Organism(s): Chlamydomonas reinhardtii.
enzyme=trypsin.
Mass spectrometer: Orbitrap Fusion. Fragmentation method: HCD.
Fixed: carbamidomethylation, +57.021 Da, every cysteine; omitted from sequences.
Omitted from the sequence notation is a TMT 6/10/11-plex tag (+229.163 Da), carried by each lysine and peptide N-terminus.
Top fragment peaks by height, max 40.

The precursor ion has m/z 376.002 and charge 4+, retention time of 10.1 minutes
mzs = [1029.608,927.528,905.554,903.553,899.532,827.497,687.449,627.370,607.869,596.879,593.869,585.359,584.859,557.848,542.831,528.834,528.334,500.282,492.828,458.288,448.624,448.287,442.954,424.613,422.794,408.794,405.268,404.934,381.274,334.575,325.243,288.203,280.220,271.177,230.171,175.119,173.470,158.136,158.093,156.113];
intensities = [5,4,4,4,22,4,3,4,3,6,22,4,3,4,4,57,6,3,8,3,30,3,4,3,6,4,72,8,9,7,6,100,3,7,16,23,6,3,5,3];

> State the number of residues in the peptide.
It has 7 residues.

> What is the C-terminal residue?
Arginine, symbol R.

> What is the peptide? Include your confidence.
  KGKPDLR - highly likely

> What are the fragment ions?
y1 = 175.119; y2 = 288.203; y4 = 500.282; b3(3+) = 334.575; b5(3+) = 405.268; y1-NH3 = 158.093; y2-NH3 = 271.177; GKPD internal = 627.370; intact tag = 230.171

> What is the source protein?
Uncharacterized protein (CHLRE_04g211800v5, A8J9W0), residues 67 to 73.

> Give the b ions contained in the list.
b3 and b5.